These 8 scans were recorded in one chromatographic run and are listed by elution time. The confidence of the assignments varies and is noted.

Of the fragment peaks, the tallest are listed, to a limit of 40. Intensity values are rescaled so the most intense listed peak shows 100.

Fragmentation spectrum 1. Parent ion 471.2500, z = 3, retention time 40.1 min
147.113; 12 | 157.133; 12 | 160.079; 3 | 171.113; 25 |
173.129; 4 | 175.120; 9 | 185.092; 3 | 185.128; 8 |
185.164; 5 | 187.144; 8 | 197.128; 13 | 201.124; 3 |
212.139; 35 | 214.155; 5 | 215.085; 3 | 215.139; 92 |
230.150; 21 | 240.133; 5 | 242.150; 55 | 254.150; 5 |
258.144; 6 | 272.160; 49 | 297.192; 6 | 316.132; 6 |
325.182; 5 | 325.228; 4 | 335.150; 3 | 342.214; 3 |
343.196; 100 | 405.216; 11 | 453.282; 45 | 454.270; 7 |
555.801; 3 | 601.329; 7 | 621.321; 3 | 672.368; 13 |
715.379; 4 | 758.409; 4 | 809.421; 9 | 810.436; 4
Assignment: GLMTTVHAATAT[-18.0106]QK
How sure: 20%
Could also be: GLMTTVHAAT[-18.0106]ATQK - 20%
Annotation (top candidate): 171.11 [b2]; 672.37 [y7]; 147.11 [y1]; 405.22 [y8++]; 809.42 [y8]; 601.33 [y6]; 258.14 [y2-NH3]; 555.80 [y11++]; 621.32 [y12++]

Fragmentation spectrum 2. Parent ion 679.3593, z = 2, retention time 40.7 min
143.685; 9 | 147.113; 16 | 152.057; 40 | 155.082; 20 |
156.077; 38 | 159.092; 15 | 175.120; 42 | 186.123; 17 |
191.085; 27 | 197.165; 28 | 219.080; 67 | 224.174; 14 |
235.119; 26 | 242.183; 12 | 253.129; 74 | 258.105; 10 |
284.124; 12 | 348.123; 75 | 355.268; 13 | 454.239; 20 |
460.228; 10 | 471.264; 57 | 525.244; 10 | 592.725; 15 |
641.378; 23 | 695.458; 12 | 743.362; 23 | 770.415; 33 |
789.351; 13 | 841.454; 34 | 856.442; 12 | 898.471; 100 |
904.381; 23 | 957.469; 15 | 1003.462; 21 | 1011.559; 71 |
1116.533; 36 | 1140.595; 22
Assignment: KIIVDTYGGASPH
How sure: 99%
Could also be: none
Source protein: S-adenosylmethionine synthase (metK, Q1LS34)
Residues whose order the peaks leave open: K1-I2, T6-Y7, G8-S11
Annotation: 253.13 [y2]; 156.08 [y1]; 1116.53 [y11]; 235.12 [y2-H2O]; 904.38 [y9]; 1003.46 [y10]; 224.17 [b2-H2O]; 789.35 [y8]; 355.27 [b3]; 242.18 [b2]; 525.24 [y6]

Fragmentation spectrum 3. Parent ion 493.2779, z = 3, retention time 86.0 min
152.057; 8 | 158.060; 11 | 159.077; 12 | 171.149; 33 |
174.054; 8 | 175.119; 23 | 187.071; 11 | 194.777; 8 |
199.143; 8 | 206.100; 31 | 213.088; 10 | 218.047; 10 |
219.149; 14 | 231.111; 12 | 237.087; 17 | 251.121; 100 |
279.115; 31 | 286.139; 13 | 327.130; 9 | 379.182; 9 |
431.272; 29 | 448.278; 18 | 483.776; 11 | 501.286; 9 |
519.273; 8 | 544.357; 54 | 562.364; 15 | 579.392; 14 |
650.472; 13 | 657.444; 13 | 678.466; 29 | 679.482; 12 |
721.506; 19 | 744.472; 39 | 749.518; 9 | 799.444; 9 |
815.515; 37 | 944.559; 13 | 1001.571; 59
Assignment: MFVVGEASILAK[+57.0215]R
How sure: 75%
Could also be: none
Annotation: 251.12 [a2]; 1001.57 [y9]; 544.36 [y4]; 744.47 [y6]; 815.52 [y7]; 171.15 [int(VV-CO)]; 279.12 [b2]; 431.27 [y3]; 175.12 [y1]; 944.56 [y8]; 286.14 [int(VGE)]; 657.44 [y5]; 159.08 [int(AS)]; 187.07 [int(GE)]; 501.29 [y9++]; 199.14 [int(VV)]

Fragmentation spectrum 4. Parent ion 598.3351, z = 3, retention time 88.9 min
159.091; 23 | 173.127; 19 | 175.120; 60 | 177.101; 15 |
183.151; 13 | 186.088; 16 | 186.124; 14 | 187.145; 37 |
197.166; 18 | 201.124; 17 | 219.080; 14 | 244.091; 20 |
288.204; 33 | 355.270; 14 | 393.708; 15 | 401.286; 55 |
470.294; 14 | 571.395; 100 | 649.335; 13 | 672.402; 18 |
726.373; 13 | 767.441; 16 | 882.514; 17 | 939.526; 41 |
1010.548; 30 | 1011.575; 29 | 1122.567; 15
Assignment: KLLDQGQAGDN[-17.0265]VGLLLR
How sure: 70%
Could also be: none
Annotation: 571.40 [y5]; 175.12 [y1]; 401.29 [y3]; 939.53 [y9]; 288.20 [y2]; 1010.55 [y10]; 244.09 [int(DQ)]; 882.51 [y8]; 186.09 [int(QG)]; 470.29 [b4]; 355.27 [b3]

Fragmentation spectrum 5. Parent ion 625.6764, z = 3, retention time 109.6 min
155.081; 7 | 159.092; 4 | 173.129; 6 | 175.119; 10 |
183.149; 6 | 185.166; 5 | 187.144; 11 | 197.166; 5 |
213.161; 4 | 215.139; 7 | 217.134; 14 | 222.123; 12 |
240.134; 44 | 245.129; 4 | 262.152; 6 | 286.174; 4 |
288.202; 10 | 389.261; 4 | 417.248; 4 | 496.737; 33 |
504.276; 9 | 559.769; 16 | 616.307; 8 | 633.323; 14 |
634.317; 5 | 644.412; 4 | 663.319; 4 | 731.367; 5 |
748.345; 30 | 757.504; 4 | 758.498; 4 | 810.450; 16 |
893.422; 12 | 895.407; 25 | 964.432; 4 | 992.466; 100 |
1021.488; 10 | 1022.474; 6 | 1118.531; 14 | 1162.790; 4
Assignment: KIVVFGLPGAFT[-18.0106]PTC[+57.0215]SAK
How sure: 35%
Could also be: none
Annotation: 559.77 [y11++]; 1118.53 [y11]; 893.42 [y8]; 1021.49 [y10]; 616.31 [y12++]; 757.50 [b7]; 644.41 [b6]; 663.32 [y6]

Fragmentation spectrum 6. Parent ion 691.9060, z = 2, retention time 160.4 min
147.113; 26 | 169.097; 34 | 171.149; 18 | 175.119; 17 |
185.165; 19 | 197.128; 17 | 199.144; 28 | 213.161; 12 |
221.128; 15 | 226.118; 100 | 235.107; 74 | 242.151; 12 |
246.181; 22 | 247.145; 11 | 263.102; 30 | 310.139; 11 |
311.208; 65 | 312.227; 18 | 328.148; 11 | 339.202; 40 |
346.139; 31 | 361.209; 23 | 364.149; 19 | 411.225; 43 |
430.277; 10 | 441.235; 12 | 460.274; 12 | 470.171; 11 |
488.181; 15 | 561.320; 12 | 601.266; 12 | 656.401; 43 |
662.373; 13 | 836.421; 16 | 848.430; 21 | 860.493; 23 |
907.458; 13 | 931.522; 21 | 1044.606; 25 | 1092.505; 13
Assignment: PAGILAGFPVVDVK
How sure: 99%
Could also be: none
Source protein: Elongation factor G 1 (fusA1, Q1LI29)
Residues whose order the peaks leave open: P1-A2, G7-F8, P9-V10
Annotation: 226.12 [b3]; 311.21 [a4]; 411.23 [int(PVVD)]; 656.40 [y6]; 339.20 [b4]; 169.10 [b2]; 147.11 [y1]; 1044.61 [y10]; 860.49 [y8]; 361.21 [y3]; 246.18 [y2]; 931.52 [y9]; 460.27 [y4]; 242.15 [int(AGI)]

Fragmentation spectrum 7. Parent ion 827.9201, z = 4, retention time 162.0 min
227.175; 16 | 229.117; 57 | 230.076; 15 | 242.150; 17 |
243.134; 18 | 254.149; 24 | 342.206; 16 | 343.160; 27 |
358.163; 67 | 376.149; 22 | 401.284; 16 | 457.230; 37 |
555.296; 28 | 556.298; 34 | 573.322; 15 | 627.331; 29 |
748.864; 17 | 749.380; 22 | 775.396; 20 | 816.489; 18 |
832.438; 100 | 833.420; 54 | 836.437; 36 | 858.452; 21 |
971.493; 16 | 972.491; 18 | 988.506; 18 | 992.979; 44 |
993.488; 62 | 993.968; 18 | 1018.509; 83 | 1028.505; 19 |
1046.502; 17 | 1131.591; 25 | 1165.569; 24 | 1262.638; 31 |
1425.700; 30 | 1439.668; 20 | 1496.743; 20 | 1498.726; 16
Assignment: DIEVVAINDLLEPDYLAYMLK[+57.0215]YDSVHGR
How sure: 35%
Could also be: none
Annotation: 1018.51 [y8]; 358.16 [b3]; 993.49 [y16++ iso1]; 229.12 [b2]; 992.98 [y16++]; 457.23 [b4]; 836.44 [b8-H2O]; 556.30 [b5]; 1262.64 [y10]; 1425.70 [y11]; 627.33 [b6]; 555.30 [y5]; 343.16 [int(IND)]; 1131.59 [y9]; 376.15 [int(PDY)]; 1496.74 [y12]; 243.13 [int(IE)]; 748.86 [y12++]; 227.18 [int(LL)]; 230.08 [int(ND)]

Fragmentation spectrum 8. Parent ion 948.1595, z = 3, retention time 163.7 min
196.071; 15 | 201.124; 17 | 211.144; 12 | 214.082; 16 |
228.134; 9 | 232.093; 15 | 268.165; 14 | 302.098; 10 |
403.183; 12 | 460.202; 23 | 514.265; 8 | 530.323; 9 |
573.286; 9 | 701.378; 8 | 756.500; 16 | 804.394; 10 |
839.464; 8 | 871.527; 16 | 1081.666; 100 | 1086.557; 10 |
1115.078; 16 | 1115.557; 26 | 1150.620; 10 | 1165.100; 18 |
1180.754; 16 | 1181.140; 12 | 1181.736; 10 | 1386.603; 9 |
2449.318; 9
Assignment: [+57.0215]-SSIDIVSLEC[+57.0215]HNSYVPIDLIELIR
How sure: 40%
Could also be: none
Annotation: 1081.67 [y9]; 460.20 [b4]; 201.12 [int(SI)]; 756.50 [y6]; 214.08 [b2-H2O]; 871.53 [y7]; 232.09 [b2]; 211.14 [int(PI)]; 573.29 [b5]; 530.32 [y4]

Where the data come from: Organism: Cupriavidus metallidurans CH34. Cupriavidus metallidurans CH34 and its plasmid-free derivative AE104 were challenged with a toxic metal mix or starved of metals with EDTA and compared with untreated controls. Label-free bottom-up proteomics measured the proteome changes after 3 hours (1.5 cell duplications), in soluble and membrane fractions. The sample: medium: Tris-buffered mineral salt medium with sodium gluconate. The digest was prepared with trypsin. Instrument and fragmentation method: Orbitrap Exploris 480, HCD.